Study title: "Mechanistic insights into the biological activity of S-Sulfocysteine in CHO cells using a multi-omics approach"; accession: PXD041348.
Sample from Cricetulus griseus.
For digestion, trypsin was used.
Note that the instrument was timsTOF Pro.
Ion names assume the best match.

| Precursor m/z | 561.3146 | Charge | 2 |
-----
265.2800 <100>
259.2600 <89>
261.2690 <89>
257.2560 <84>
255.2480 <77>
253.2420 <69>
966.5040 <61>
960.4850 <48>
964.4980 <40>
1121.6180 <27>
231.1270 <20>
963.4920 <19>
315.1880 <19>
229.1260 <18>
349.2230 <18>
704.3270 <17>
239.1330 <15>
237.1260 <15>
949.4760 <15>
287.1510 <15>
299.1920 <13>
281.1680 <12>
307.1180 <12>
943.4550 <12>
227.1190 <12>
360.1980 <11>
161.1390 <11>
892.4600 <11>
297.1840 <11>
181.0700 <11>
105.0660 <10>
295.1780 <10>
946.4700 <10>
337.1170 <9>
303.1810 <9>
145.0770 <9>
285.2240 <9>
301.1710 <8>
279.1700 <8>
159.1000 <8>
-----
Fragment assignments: {"303.1810": "y2 +QR", "360.1980": "y3 +G", "704.3270": "y6 +SQE", "1121.6180": "precursor"}
Candidates: {"[+304.2071]-ISQEGQR": "90%"}
Modified residues: a TMTpro tag on the N-terminus
Theoretical neutral mass: 1120.6161 Da
Share of listed intensity explained: 6%
Bond coverage: 3 of 6
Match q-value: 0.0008
From protein: Trifunctional enzyme subunit alpha, mitochondrial (Hadha, G3GXQ3)
Protein positions: 119-125
Taxon: Cricetulus griseus
Measured neutral mass: 1120.615 Da
Residues the ladder does not order: S2-E4, Q6-R7